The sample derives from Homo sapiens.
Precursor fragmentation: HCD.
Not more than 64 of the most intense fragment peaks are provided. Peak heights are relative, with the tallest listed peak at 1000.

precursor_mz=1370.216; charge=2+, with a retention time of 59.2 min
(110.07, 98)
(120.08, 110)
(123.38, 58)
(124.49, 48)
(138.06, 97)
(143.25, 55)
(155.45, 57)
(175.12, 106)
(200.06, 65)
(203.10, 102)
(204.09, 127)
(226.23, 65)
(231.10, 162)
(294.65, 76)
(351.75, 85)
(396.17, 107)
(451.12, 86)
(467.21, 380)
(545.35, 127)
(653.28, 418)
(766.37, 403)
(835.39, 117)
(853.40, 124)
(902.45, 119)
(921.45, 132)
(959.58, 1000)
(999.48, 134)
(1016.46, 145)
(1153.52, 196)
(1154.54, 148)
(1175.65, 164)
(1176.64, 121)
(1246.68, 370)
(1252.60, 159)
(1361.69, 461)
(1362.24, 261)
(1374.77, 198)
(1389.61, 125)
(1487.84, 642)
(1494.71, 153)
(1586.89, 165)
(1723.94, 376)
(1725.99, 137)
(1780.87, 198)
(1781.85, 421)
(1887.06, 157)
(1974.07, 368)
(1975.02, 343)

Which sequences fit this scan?
1. SGHNAWLSYHVLQASEPGLFSLGLR: secure

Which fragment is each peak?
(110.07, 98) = H immonium
(120.08, 110) = F immonium
(123.38, 58) = unknown
(124.49, 48) = unknown
(138.06, 97) = unknown
(143.25, 55) = unknown
(155.45, 57) = unknown
(175.12, 106) = y1
(200.06, 65) = unknown
(203.10, 102) = unknown
(204.09, 127) = unknown
(226.23, 65) = unknown
(231.10, 162) = unknown
(294.65, 76) = unknown
(351.75, 85) = unknown
(396.17, 107) = b4
(451.12, 86) = unknown
(467.21, 380) = b5
(545.35, 127) = y5
(653.28, 418) = b6
(766.37, 403) = b7
(835.39, 117) = b8-H2O
(853.40, 124) = b8
(902.45, 119) = unknown
(921.45, 132) = unknown
(959.58, 1000) = y9
(999.48, 134) = unknown
(1016.46, 145) = b9
(1153.52, 196) = b10
(1154.54, 148) = unknown
(1175.65, 164) = y11
(1176.64, 121) = unknown
(1246.68, 370) = y12
(1252.60, 159) = b11
(1361.69, 461) = precursor-NH3^2+
(1362.24, 261) = unknown
(1374.77, 198) = unknown
(1389.61, 125) = unknown
(1487.84, 642) = y14
(1494.71, 153) = unknown
(1586.89, 165) = y15
(1723.94, 376) = y16
(1725.99, 137) = unknown
(1780.87, 198) = b16
(1781.85, 421) = unknown
(1887.06, 157) = y17
(1974.07, 368) = y18
(1975.02, 343) = unknown